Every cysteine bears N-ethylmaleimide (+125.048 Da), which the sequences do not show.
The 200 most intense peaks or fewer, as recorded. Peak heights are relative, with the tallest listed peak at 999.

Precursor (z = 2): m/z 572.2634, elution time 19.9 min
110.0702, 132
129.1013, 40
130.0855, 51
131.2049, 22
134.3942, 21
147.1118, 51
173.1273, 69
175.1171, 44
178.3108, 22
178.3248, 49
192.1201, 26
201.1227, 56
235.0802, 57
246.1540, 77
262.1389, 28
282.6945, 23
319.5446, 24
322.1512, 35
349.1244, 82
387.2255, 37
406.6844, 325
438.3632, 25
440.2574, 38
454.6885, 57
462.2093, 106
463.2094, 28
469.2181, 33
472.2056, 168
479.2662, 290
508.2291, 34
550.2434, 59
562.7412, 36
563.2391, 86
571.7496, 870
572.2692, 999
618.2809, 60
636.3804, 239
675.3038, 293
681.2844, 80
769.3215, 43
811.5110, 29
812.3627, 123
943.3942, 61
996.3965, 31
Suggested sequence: SLMHGGADEAR
Match confidence: 99%
Mods: none | Elemental formula: C45H74N16O17S | Theoretical neutral mass: 1142.5139 Da | Intensity explained: 30% | Taxon: Rhodotorula toruloides | Measured neutral mass: 1142.512 Da
Peak assignments:
175.1171,y_1 +R
246.1540,y_2 +A
618.2809,y_6
675.3038,y_7 +G
812.3627,y_8 +H
406.6844,y_8^2
943.3942,y_9 +M
472.2056,y_9^2
201.1227,b_2 +SL
469.2181,b_4 +MH
769.3215,b_8
508.2291,b_5-H2O
173.1273,a_2
110.0702,imm. H

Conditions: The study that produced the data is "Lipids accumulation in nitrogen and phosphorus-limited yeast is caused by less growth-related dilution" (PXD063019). Species listed for the study: Yarrowia lipolytica and Rhodotorula toruloides. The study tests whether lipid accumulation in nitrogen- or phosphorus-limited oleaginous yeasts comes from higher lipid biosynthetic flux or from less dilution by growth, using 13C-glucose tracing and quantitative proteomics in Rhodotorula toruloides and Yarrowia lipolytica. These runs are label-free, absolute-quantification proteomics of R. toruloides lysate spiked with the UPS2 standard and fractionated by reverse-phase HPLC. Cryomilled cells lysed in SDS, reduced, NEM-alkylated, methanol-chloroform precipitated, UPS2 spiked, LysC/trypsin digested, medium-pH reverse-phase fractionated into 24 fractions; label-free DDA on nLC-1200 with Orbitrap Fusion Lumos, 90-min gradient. Sample conditions: strain: IFO0880; material: cells; method: label-free data-dependent acquisition, Orbitrap Fusion Lumos. The proteins were cleaved with trypsin. Precursor fragmentation: HCD.